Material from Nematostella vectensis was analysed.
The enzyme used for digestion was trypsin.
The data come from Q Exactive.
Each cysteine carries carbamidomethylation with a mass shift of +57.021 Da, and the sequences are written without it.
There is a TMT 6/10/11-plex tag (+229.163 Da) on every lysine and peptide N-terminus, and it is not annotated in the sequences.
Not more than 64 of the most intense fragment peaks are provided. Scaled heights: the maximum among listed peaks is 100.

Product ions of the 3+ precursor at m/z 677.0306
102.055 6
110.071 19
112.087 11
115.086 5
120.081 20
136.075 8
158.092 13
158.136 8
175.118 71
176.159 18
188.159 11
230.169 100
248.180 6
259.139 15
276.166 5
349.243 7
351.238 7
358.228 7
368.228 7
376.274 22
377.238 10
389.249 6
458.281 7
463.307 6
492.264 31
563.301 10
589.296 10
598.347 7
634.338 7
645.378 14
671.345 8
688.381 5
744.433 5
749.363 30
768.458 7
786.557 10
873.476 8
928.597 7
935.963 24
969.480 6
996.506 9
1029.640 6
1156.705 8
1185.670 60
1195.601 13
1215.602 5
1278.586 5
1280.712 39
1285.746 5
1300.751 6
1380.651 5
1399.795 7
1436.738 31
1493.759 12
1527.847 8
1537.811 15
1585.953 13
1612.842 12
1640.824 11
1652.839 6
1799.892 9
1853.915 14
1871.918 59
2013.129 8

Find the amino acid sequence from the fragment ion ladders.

The neutral mass of the precursor (m/z 677.0306, 3+) is 2028.070 Da.

y series, C-terminal end first, starting from the mass of water plus a proton (19.018):
y1 175.118: +156.100 = R
y2 276.166: +101.048 = T
y3 389.249: +113.083 = L/I
y? 1280.712: +891.463 = a stretch that the mass alone does not identify
y? 1537.811: +257.099 = tentatively A + W, or C(+57.02) + P, or E + Q, order unknown
y? 1652.839: +115.028 = D
What is left from the last y ion to MH+: 376.24 = F with the terminal +229.16

We read the b series from the N-terminus, starting from a proton (1.007):
b1 377.238: +376.231 = F with the terminal +229.16
b2 492.264: +115.026 = D
b3 563.301: +71.037 = A
b4 634.338: +71.037 = A
b5 749.363: +115.025 = D
b? 1436.738: +687.375 = a stretch that the mass alone does not identify
b? 1493.759: +57.021 = G
b? 1640.824: +147.065 = F
MH+ minus water minus the last b ion: 370.24 = a stretch that the mass alone does not identify

The steps fix FDAAD[687.375]GFLTR, where a mass stands for residues that they leave open. L = Leu or Ile.

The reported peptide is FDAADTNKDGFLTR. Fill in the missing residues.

687.375 = TNK(+229.16)D (calculated 687.375)
Its calculated mass is 2028.068 Da, and the precursor gives 2028.070.

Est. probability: 0.99
Explained peaks: 175.118 y1, 276.166 y2, 389.249 y3, 1280.712 y9, 1537.811 y12, 1652.839 y13, 377.238 b1, 492.264 b2, 563.301 b3, 634.338 b4, 749.363 b5, 1436.738 b9, 1493.759 b10, 1640.824 b11, 158.092 y1-NH3, 259.139 y2-NH3, 349.243 a1, 1612.842 a11, 688.381 internal-DTNK, 112.087 immonium R-NH3, 120.081 immonium F, 230.169 tag ion